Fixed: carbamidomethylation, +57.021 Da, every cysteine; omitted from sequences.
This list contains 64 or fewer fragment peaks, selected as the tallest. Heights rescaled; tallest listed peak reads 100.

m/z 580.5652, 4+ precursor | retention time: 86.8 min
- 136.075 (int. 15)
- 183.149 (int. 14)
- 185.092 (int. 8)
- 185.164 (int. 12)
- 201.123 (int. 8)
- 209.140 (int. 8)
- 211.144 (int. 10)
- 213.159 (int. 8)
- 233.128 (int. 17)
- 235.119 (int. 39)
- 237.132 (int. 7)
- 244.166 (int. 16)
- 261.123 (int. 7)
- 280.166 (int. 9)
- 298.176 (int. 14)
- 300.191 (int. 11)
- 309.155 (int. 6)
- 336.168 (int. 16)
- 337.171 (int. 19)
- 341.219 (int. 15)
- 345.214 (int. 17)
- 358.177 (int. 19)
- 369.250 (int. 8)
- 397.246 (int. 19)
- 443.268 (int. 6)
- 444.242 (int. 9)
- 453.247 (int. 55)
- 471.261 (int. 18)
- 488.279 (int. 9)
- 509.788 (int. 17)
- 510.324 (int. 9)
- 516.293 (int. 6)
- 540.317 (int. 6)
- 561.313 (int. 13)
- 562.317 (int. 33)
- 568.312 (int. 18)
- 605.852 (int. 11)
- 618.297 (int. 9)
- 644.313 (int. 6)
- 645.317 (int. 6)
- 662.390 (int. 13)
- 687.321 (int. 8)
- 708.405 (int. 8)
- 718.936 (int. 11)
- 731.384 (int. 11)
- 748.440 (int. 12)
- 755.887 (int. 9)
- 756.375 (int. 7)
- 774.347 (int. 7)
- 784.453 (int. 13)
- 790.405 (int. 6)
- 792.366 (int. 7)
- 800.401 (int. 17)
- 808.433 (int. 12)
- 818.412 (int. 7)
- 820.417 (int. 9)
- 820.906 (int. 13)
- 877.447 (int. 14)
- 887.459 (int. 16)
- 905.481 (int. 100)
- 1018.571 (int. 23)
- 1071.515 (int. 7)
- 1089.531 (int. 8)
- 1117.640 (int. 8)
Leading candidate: LPPYPYSSPSLVLPTQPHTPK (prob. 0.99)
Modified residues: none
Chemical formula: C110H167N25O30
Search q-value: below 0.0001
From protein: CREB-regulated transcription coactivator 2 (CRTC2, Q53ET0)
Residues: 483-503
Labelled peaks: [(136.075, "imm Y"), (183.149, "a2+"), (185.092, "internal SP"), (185.164, "internal LV-CO"), (201.123, "internal SL"), (211.144, "b2+"), (213.159, "internal LV"), (233.128, "y4-NH3++"), (235.119, "internal PH"), (244.166, "y2+"), (261.123, "internal PY"), (280.166, "internal PSL-H2O"), (298.176, "internal PSL"), (300.191, "internal SLV"), (336.168, "internal PHT"), (345.214, "y3+"), (358.177, "internal PPY"), (397.246, "internal PSLV"), (443.268, "a4+"), (444.242, "y8-H2O++"), (453.247, "y8++"), (471.261, "b4+"), (509.788, "y9++"), (540.317, "a5+"), (561.313, "y5-H2O+"), (568.312, "b5+"), (618.297, "internal PPYPY"), (731.384, "b6+"), (800.401, "b7-H2O+"), (808.433, "y7+"), (818.412, "b7+"), (905.481, "y8+"), (1018.571, "y9+"), (1071.515, "b10-H2O+"), (1089.531, "b10+"), (1117.640, "y10+")]

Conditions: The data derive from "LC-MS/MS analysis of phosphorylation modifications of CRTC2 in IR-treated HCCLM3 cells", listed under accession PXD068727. The sample was taken from Homo sapiens. Experimental condition: strain: HCCLM3; material: cells; treatment: ionizing irradiation; extract: CRTC2 pull-down, tryptic digest. Proteins were proteolysed with trypsin. The mass spectrometer used was Orbitrap Eclipse, with HCD as the fragmentation method.